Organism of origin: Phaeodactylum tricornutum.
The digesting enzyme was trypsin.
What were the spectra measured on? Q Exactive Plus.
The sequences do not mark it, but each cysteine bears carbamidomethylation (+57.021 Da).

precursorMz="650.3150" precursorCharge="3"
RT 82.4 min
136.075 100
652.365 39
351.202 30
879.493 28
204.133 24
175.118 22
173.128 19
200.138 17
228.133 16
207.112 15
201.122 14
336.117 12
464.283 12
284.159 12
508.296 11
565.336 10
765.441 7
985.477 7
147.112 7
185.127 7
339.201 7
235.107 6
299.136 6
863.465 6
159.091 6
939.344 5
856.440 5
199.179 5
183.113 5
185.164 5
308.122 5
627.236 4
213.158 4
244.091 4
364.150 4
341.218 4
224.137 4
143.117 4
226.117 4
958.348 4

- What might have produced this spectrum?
  #1 N[+0.9840]GYYGADGASLNLSTLFGK 95%

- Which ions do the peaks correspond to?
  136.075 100 [imm Y]
652.365 39 [y6]
351.202 30 [y3]
879.493 28 [y8]
204.133 24 [y2]
175.118 22 [?]
173.128 19 [internal SL-CO]
200.138 17 [internal LN-CO]
228.133 16 [internal LN]
207.112 15 [?]
201.122 14 [internal SL]
336.117 12 [b3]
464.283 12 [y4]
284.159 12 [?]
508.296 11 [?]
565.336 10 [y5]
765.441 7 [y7]
985.477 7 [?]
147.112 7 [y1]
185.127 7 [?]
339.201 7 [?]
235.107 6 [?]
299.136 6 [?]
863.465 6 [?]
159.091 6 [?]
939.344 5 [b10-H2O]
856.440 5 [?]
199.179 5 [?]
183.113 5 [internal SL-H2O]
185.164 5 [?]
308.122 5 [a3]
627.236 4 [b6]
213.158 4 [?]
244.091 4 [internal GAD]
364.150 4 [?]
341.218 4 [internal LNL]
224.137 4 [y4-NH3^2]
143.117 4 [?]
226.117 4 [?]
958.348 4 [?]